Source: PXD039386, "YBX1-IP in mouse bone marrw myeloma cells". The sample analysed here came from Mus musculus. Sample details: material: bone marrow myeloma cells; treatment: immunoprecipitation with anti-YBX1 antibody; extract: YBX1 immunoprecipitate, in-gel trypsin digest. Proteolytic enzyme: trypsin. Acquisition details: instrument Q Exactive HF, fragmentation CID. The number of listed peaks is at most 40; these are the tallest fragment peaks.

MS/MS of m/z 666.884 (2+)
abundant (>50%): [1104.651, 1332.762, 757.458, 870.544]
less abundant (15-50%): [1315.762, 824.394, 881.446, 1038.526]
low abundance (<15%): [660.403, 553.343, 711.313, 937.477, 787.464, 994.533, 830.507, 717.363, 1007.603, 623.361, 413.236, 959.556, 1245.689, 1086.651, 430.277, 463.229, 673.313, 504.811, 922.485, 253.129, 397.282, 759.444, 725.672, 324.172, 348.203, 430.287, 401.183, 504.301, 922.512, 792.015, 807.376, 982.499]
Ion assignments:
m/z 430.277: y3
m/z 757.458: y6
m/z 870.544: y7
m/z 1007.603: y8
m/z 504.301: y8^2+
m/z 1104.651: y9
m/z 463.229: b4
m/z 1086.651: y9-H2O
m/z 1332.762: precursor
m/z 348.203: internal PHL
Putative peptide: LDPHLVLDQLR(me)
Conf.: 0.75
Close rivals: LDPHLVLD(me)QLR - 0.15
Localization is not certain.